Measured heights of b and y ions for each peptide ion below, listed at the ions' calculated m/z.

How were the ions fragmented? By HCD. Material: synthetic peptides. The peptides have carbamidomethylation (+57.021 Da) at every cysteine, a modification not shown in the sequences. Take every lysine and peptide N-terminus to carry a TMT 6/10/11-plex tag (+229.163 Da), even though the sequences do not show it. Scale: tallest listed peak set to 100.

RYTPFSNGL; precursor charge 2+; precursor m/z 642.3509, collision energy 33
- 634.32 | 100 y6
- 548.29 | 58 b7^2
- 576.80 | 49 b8^2
- 447.76 | 20 b5^2
- 491.27 | 20 b6^2
- 650.38 | 19 b3
- 189.12 | 18 y2
- 386.27 | 10 b1
- 894.50 | 9 b5
- 132.10 | 8 y1
- 303.17 | 7 y3
- 981.54 | 7 b6
- 1095.58 | 4 b7
- 390.20 | 3 y4
- 735.37 | 3 y7
- 1152.60 | 3 b8
- 374.22 | 1 b4^2
- 537.27 | 1 y5

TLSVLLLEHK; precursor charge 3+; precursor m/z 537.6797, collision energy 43
- 630.40 | 100 b4
- 376.28 | 83 y1
- 531.33 | 75 b3
- 743.49 | 75 b5
- 513.33 | 74 y2
- 257.17 | 44 y2^2
- 642.38 | 27 y3
- 856.57 | 19 b6
- 444.30 | 17 b2
- 755.46 | 15 y4
- 331.22 | 11 b1
- 868.55 | 6 y5
- 321.69 | 5 y3^2
- 378.23 | 3 y4^2
- 969.65 | 2 b7
- 434.78 | 1 y5^2
- 981.63 | 1 y6
- 1098.70 | 1 b8

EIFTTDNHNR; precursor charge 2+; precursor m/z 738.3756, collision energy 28
- 540.26 | 100 y4
- 936.49 | 81 b6
- 359.21 | 40 b1
- 472.30 | 25 b2
- 175.12 | 23 y1
- 1004.45 | 23 y8
- 1117.54 | 17 y9
- 619.37 | 14 b3
- 857.39 | 11 y7
- 651.32 | 10 b9^2
- 1301.63 | 9 b9
- 594.30 | 7 b8^2
- 1050.53 | 7 b7
- 756.34 | 6 y6
- 426.22 | 5 y3
- 655.29 | 4 y5
- 1187.59 | 4 b8
- 289.16 | 3 y2

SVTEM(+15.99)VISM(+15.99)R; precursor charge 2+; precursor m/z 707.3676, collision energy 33
- 175.12 | 100 y1
- 317.20 | 100 b1
- 646.36 | 100 b4
- 416.27 | 50 b2
- 892.46 | 50 b6

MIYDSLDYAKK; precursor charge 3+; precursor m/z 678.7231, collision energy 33
- 484.32 | 100 y4^2
- 641.89 | 44 y7^2
- 1067.53 | 28 b7
- 780.94 | 26 y9^2
- 752.39 | 24 b4
- 837.48 | 22 y10^2
- 361.21 | 21 b1
- 376.28 | 18 y1
- 474.29 | 15 b2
- 699.41 | 9 y8^2
- 829.95 | 8 b10^2
- 367.27 | 6 y2^2
- 402.79 | 6 y3^2
- 541.83 | 5 y5^2
- 637.36 | 5 b3
- 804.57 | 5 y3
- 733.53 | 4 y2
- 952.50 | 3 b6
- 967.63 | 3 y4

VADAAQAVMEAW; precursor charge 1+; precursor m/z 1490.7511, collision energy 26
- 955.54 | 100 b8
- 856.47 | 74 b7
- 1215.62 | 61 b10
- 1286.66 | 55 b11
- 785.44 | 54 b6
- 515.30 | 46 b3
- 1086.58 | 44 b9
- 657.38 | 30 b5
- 586.34 | 18 b4
- 329.24 | 11 b1
- 400.28 | 9 b2
- 834.38 | 1 y7

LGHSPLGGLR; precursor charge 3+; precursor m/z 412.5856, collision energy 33
- 402.25 | 100 y4
- 612.38 | 95 y6
- 269.17 | 82 b3^2
- 400.28 | 79 b2
- 515.33 | 67 y5
- 306.70 | 47 y6^2
- 312.69 | 42 b4^2
- 537.33 | 39 b3
- 624.37 | 26 b4
- 175.12 | 21 y1
- 699.41 | 14 y7
- 343.25 | 13 b1
- 361.21 | 10 b5^2
- 345.22 | 5 y3
- 531.32 | 4 b9^2
- 350.21 | 3 y7^2
- 474.78 | 3 b8^2
- 288.20 | 1 y2
- 417.76 | 1 b6^2
- 446.27 | 1 b7^2

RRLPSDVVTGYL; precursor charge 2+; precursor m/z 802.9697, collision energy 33
- 477.79 | 100 b6^2
- 737.42 | 12 b11^2
- 655.89 | 10 b10^2
- 527.32 | 8 b7^2
- 576.86 | 8 b8^2
- 295.17 | 6 y2
- 542.37 | 4 b2
- 627.38 | 4 b9^2
- 954.57 | 4 b6
- 386.27 | 3 b1
- 453.23 | 3 y4
- 651.37 | 3 y6
- 655.46 | 3 b3
- 950.48 | 2 y9
- 1219.67 | 2 y11

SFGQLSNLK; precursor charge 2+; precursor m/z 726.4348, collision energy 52
- 317.20 | 100 b1
- 649.35 | 60 b4
- 521.29 | 53 b3
- 376.28 | 39 y1
- 464.27 | 38 b2
- 489.36 | 12 y2
- 762.43 | 10 b5
- 603.40 | 7 y3
- 690.43 | 7 y4
- 849.47 | 2 b6
- 963.51 | 2 b7

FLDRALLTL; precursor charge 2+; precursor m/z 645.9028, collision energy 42
- 605.35 | 100 b3
- 686.46 | 94 y6
- 381.23 | 87 b4^2
- 233.15 | 66 y2
- 377.24 | 53 b1
- 473.29 | 51 b6^2
- 490.32 | 51 b2
- 529.83 | 40 b7^2
- 914.57 | 40 y8
- 416.75 | 32 b5^2
- 580.36 | 28 b8^2
- 801.48 | 23 y7
- 132.10 | 17 y1
- 945.57 | 15 b6
- 761.45 | 9 b4
- 346.23 | 4 y3
- 832.49 | 4 b5
- 1058.66 | 4 b7